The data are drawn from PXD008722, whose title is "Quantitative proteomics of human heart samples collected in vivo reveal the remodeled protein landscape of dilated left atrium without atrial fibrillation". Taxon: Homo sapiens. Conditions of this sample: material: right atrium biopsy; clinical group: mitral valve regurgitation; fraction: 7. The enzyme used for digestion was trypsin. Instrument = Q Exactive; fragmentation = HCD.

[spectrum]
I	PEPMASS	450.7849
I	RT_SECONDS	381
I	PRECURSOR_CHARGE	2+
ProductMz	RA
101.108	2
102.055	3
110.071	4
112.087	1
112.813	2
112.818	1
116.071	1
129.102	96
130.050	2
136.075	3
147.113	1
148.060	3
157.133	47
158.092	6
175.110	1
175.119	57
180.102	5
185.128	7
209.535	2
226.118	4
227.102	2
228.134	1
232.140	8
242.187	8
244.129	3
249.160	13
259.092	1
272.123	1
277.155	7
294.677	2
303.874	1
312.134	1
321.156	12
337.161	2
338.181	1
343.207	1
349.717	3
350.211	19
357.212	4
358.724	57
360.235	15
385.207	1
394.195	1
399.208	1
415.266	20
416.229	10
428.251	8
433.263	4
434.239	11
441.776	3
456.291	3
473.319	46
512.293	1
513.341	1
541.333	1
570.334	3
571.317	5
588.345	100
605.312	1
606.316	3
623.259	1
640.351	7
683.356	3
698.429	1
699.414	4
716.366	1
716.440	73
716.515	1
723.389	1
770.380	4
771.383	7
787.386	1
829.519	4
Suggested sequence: ALKDLKGR, probability 99%
Modified residues: none; Chemical formula: C39H73N13O11; Bonds covered: 7 of 7; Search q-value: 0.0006; Protein match: Delta-1-pyrroline-5-carboxylate dehydrogenase, mitochondrial (ALDH4A1, P30038); Location: 53-60; Taxon: Homo sapiens; Precursor neutral mass: 899.555 Da
Identified fragments: {"101.108": "K immonium", "112.087": "R-NH3 immonium", "157.133": "a2+", "158.092": "y1-NH3+", "175.119": "y1+", "185.128": "b2+", "232.140": "y2+", "242.187": "int LK", "244.129": "int KD", "294.677": "y5++", "343.207": "y3-NH3+", "349.717": "y6-H2O++", "350.211": "y6-NH3++", "357.212": "int LKD", "358.724": "y6++", "360.235": "y3+", "415.266": "y7++", "428.251": "b4+", "441.776": "precursor-H2O++", "456.291": "y4-NH3+", "473.319": "y4+", "513.341": "a5+", "541.333": "b5+", "570.334": "y5-H2O+", "571.317": "y5-NH3+", "588.345": "y5+", "698.429": "y6-H2O+", "699.414": "y6-NH3+", "716.440": "y6+", "829.519": "y7+"}